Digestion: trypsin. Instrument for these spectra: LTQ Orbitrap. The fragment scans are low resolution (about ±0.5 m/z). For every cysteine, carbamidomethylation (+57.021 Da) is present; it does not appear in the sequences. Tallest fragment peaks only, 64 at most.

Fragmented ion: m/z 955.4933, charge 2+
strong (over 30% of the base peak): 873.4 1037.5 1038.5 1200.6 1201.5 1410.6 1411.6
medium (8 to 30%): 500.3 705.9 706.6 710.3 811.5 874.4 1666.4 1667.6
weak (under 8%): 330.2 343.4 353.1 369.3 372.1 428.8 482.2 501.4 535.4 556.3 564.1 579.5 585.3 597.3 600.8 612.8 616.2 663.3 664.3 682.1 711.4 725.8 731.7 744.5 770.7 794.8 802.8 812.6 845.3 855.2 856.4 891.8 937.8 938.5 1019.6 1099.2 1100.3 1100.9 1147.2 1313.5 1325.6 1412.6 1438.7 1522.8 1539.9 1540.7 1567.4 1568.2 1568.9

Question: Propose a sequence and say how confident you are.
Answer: AGLEEPIYPEPELEVPK 0.99

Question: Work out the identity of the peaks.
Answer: b(4)-H2O at 353.1; b(5) at 500.3; b(5) M+1 at 501.4; y(5) at 585.3; y(10)++ at 600.8; y(12)++ at 705.9; b(7) at 710.3; b(7) M+1 at 711.4; y(13)++ at 770.7; y(7) at 811.5; y(7) M+1 at 812.6; a(8) at 845.3; b(8)-H2O at 855.2; b(8)-H2O M+1 at 856.4; b(8) at 873.4; b(8) M+1 at 874.4; y(9)-H2O at 1019.6; y(9) at 1037.5; y(9) M+1 at 1038.5; b(10) at 1099.2; b(10) M+1 at 1100.3; y(10) at 1200.6; y(11) at 1313.5; b(12) at 1325.6; y(12) at 1410.6; y(12) M+1 at 1411.6

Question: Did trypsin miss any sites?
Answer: No site was missed.

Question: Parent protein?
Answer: Stromal processing peptidase, chloroplastic (SPP, Q69TY5), residues 696 to 712.